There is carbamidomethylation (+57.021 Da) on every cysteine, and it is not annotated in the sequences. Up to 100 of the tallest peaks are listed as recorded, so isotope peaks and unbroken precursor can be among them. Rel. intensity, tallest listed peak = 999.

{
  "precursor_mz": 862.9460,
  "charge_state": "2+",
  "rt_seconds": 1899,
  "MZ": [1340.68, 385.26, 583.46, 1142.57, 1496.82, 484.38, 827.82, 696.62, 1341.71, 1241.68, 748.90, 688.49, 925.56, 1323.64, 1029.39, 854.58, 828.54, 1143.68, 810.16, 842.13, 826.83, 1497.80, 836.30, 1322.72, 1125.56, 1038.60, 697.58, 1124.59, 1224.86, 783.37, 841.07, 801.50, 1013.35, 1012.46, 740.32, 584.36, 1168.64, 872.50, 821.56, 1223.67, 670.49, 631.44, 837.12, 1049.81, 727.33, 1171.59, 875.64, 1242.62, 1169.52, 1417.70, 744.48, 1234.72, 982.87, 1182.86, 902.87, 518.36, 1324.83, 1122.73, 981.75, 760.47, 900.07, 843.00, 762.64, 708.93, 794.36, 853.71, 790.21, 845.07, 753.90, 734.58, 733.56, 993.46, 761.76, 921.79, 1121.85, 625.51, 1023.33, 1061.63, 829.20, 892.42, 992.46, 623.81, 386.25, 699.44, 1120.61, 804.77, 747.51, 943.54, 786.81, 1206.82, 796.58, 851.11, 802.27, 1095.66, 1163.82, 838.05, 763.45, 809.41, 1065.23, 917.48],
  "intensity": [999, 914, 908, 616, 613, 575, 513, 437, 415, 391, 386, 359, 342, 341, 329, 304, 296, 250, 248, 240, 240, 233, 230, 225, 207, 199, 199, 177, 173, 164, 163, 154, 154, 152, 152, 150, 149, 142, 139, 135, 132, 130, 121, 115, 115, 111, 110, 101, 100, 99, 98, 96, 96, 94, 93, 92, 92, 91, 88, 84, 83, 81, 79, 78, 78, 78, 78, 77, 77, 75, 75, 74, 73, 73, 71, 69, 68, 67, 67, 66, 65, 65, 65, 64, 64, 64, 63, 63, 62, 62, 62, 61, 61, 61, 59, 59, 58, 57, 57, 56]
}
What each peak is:
1340.68 → b12
385.26 → y3
583.46 → y5
1142.57 → b10
1496.82 → b13
484.38 → y4
696.62 → y6
1341.71 → b12 isotope
1241.68 → b11
748.90 → b13++
1323.64 → b12-NH3
1029.39 → b9
1143.68 → b10 isotope
1497.80 → b13 isotope
1322.72 → b12-H2O
1125.56 → b10-NH3
697.58 → y6 isotope
1124.59 → b10-H2O
1012.46 → b9-NH3
584.36 → y5 isotope
1223.67 → b11-H2O
727.33 → b6-NH3
1242.62 → b11 isotope
744.48 → b6
1182.86 → y11
1324.83 → b12-NH3 isotope
981.75 → y9
Leading candidate: SYYENSDGIIVVRPL (prob. 99%)
Formula: C78H121N19O25
Error: -0.4 ppm
Share of listed intensity explained: 52%
Bonds covered: 7 of 14
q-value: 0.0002
Organism: Eubacterium limosum
Observed mass: 1723.877 Da
Residues whose order the peaks leave open: S1-E4, N5-S6, D7-I9, P14-L15

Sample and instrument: The sample was prepared from Eubacterium limosum. Experimental condition: strain: ATCC 8486; material: cells; medium: defined medium with 50 mM proline betaine; treatment: growth substrate proline betaine. Digested with trypsin. Measurements were performed with Orbitrap Fusion as the instrument. Low-resolution MS/MS; allow 0.5 m/z on fragment masses.